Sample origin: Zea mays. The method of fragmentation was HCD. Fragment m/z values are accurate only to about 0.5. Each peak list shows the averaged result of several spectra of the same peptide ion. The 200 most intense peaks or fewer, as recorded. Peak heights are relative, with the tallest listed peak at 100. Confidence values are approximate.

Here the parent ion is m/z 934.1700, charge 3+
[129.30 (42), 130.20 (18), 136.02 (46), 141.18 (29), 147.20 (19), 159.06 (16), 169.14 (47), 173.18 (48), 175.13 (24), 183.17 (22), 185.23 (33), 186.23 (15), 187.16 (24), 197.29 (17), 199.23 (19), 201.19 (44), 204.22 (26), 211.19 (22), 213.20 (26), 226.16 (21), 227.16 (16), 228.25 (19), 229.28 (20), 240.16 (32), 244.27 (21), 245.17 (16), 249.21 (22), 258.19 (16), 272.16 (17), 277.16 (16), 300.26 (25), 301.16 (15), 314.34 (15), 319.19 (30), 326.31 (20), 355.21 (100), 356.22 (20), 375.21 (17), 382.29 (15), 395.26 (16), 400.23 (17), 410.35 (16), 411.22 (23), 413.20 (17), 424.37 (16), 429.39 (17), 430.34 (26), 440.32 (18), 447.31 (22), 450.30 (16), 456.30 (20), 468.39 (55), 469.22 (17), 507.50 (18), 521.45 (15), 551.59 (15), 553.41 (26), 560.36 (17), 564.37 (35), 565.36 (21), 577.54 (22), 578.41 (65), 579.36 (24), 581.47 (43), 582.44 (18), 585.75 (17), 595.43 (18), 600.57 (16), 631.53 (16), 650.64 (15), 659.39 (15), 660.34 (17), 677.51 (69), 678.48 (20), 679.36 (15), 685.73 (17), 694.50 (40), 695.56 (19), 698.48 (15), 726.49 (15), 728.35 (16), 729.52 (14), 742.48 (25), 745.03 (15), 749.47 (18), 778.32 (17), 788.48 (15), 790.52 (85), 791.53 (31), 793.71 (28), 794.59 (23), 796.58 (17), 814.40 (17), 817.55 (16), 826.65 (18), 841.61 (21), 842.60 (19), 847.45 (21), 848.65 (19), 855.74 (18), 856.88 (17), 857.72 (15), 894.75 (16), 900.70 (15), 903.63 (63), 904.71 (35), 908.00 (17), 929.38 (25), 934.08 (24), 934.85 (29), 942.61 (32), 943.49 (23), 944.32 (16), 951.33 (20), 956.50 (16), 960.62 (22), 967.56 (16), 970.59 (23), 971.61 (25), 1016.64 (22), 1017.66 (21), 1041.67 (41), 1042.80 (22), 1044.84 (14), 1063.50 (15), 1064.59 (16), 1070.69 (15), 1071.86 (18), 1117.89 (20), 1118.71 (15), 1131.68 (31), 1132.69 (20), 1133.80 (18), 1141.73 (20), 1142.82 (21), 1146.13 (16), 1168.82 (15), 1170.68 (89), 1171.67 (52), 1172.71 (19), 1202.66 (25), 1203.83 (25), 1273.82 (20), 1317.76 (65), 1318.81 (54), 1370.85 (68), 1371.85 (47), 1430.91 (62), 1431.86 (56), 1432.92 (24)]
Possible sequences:
  TVLYVTHQVEFLPAADLILVMQDGK - 99%
Molecular formula: C129H206N30O37S | Intensity explained: 39% | Backbone bonds with an ion: 18 of 24 | Residues whose order the peaks leave open: T1-V2, Y4-Q8, L19-V20
Peak assignments: y1-H2O 129.30, Y immonium 136.02, y1 147.20, a2 173.18, b2-H2O 183.17, b2 201.19, y2 204.22, b3 314.34, y3 319.19, y4-NH3 430.34, y4 447.31, b9^2 521.45, y5-H2O 560.36, y5 578.41, y5 iso1 579.36, b6 or y6 677.51, y7 790.52, y7 iso1 791.53, b7-H2O 796.58, y8 903.63, y8 iso1 904.71, b8 942.61, b8 iso1 943.49, y9 1016.64, b9 1041.67, b9 iso1 1042.80, y10 1131.68, y10 iso1 1132.69, b10 1170.68, b10 iso1 1171.67, y11 1202.66, y12 1273.82, b11 1317.76, b11 iso1 1318.81, y13 1370.85, y13 iso1 1371.85, b12 1430.91, b12 iso1 1431.86